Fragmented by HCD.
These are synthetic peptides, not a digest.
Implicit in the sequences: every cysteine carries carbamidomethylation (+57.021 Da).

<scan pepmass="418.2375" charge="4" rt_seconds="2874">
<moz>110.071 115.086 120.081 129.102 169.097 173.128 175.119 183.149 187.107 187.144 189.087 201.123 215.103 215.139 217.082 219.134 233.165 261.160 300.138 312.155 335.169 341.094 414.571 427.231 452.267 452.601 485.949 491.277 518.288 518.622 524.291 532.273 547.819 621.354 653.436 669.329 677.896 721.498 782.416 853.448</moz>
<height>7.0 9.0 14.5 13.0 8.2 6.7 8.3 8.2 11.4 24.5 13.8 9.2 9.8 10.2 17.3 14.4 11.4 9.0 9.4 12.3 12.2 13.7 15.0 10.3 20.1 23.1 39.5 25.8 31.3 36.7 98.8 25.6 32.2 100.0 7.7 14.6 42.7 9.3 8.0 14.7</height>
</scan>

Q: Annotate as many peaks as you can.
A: 175.12: y1 +R, 532.27: y4 +DLE, 669.33: y5 +H, 335.17: y5++, 782.42: y6 +I, 853.45: y7 +A, 427.23: y7++, 491.28: y8++ +K, 547.82: y9++ +L, 621.35: y10++ +F, 414.57: y10+++, 677.90: y11++ +L, 452.27: y11+++, 485.95: y12+++ +T, 524.29: y13+++ +D, 215.10: b2 +VD, 187.11: a2, 187.14: TL-CO internal, 189.09: DT-CO internal, 215.14: TL internal, 217.08: DT internal, 233.17: LF-CO internal, 261.16: LF internal, 110.07: imm H, 120.08: imm F, 452.60: y11+++ iso1

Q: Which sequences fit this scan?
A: VDTLFLKAIHDLER
Certainty: firm, 99%
Not ruled out: none found

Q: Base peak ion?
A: m/z 621.354, ion y10++, the last 10 residues (FLKAIHDLER), charge 2+.

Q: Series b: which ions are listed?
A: b2.